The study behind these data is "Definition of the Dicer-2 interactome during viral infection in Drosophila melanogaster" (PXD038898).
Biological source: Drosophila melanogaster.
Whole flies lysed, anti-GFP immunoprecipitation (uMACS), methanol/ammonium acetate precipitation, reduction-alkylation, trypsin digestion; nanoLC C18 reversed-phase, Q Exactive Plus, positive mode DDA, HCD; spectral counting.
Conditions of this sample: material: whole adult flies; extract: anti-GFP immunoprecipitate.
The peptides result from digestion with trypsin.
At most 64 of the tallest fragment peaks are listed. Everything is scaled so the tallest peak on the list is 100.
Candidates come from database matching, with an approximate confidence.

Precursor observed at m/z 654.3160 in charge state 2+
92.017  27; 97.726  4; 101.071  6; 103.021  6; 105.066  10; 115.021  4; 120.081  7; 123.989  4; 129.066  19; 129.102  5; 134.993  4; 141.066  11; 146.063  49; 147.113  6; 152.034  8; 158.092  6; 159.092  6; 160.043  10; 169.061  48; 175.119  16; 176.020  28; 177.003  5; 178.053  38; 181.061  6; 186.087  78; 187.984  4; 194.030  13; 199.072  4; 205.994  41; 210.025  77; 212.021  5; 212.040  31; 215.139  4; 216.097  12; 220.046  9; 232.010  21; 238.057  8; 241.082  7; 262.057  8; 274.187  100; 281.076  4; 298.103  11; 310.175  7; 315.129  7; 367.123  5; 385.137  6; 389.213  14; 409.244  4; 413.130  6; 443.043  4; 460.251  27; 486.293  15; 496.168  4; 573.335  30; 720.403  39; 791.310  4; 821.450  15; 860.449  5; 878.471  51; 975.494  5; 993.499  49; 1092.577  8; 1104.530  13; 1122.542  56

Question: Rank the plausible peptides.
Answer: GQEDGTFLADVR - high, 99%

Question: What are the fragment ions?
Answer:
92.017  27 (?); 97.726  4 (?); 101.071  6 (immonium Q); 103.021  6 (?); 105.066  10 (?); 115.021  4 (?); 120.081  7 (immonium F); 123.989  4 (?); 129.066  19 (?); 129.102  5 (?); 134.993  4 (?); 141.066  11 (?); 146.063  49 (?); 147.113  6 (?); 152.034  8 (?); 158.092  6 (a2); 159.092  6 (?); 160.043  10 (?); 169.061  48 (b2-NH3); 175.119  16 (y1); 176.020  28 (?); 177.003  5 (?); 178.053  38 (?); 181.061  6 (?); 186.087  78 (b2); 187.984  4 (?); 194.030  13 (?); 199.072  4 (?); 205.994  41 (?); 210.025  77 (?); 212.021  5 (?); 212.040  31 (?); 215.139  4 (?); 216.097  12 (?); 220.046  9 (?); 232.010  21 (?); 238.057  8 (?); 241.082  7 (?); 262.057  8 (?); 274.187  100 (y2); 281.076  4 (?); 298.103  11 (b3-NH3); 310.175  7 (?); 315.129  7 (b3); 367.123  5 (?); 385.137  6 (?); 389.213  14 (y3); 409.244  4 (?); 413.130  6 (b4-NH3); 443.043  4 (?); 460.251  27 (y4); 486.293  15 (?); 496.168  4 (?); 573.335  30 (y5); 720.403  39 (y6); 791.310  4 (?); 821.450  15 (y7); 860.449  5 (?); 878.471  51 (y8); 975.494  5 (y9-H2O); 993.499  49 (y9); 1092.577  8 (?); 1104.530  13 (y10-H2O); 1122.542  56 (y10)

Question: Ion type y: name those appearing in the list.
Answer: y1, y2, y3, y4, y5, y6, y7, y8, y9 and y10.